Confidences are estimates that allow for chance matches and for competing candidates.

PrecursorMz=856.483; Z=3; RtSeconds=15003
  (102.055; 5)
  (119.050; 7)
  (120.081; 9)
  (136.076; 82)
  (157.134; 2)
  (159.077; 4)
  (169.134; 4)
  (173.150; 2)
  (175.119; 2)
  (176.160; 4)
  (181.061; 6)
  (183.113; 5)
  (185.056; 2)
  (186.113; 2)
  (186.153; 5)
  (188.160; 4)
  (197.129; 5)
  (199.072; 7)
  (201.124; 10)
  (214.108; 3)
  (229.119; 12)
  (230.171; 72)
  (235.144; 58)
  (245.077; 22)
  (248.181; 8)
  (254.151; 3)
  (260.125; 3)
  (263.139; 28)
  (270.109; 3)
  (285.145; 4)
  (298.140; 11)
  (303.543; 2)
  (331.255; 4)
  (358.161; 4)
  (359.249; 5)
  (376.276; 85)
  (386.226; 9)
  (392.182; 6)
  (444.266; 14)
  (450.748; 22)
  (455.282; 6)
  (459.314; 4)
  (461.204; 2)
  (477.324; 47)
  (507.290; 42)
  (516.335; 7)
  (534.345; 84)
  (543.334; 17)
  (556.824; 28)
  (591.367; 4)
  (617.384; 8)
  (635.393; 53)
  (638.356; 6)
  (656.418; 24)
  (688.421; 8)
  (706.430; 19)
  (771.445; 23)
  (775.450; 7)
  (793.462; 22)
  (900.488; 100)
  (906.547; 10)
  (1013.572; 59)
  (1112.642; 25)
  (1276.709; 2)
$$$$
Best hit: [+229.1629]-VDVLDELVYVESAISATGTK[+229.1629] [99%]
PTMs: a TMT 6/10/11-plex tag on the N-terminus and a TMT 6/10/11-plex tag on K20
Formula: C109[13C]8H193N23[15N]2O38
Intensity explained: 82%
Cleavages seen: 14 of 19
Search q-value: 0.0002
Protein's organism: Emiliania huxleyi
Precursor neutral mass: 2566.427 Da
Residues whose order the peaks leave open: V1-D2, Y9-A13
Marked peaks: y1 = 376.276, y2 = 477.324, y3 = 534.345, y4 = 635.393, y5 = 706.430, y6 = 793.462, y7 = 906.547, b2 = 444.266, b3 = 543.334, b4 = 656.418, b5 = 771.445, b6 = 900.488, b7 = 1013.572, b8 = 1112.642, y1-NH3 = 359.249, y2-H2O = 459.314, y3-H2O = 516.335, y4-H2O = 617.384, y5-H2O = 688.421, y6-H2O = 775.450, y11-NH3++ = 638.356, internal SA = 159.077, internal IS-H2O = 183.113, internal IS = 201.124, internal LD = 229.119, internal VY-CO = 235.144, internal DE = 245.077, internal SAT = 260.125, internal VY = 263.139, internal LDE = 358.161, internal YVE = 392.182, imm(E) = 102.055, imm(Y) = 136.076, tag ion = 230.171

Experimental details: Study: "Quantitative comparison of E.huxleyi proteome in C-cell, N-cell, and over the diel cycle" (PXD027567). Taxonomy: Emiliania huxleyi. The proteins underwent trypsin digestion. These are HCD spectra acquired on Q Exactive HF.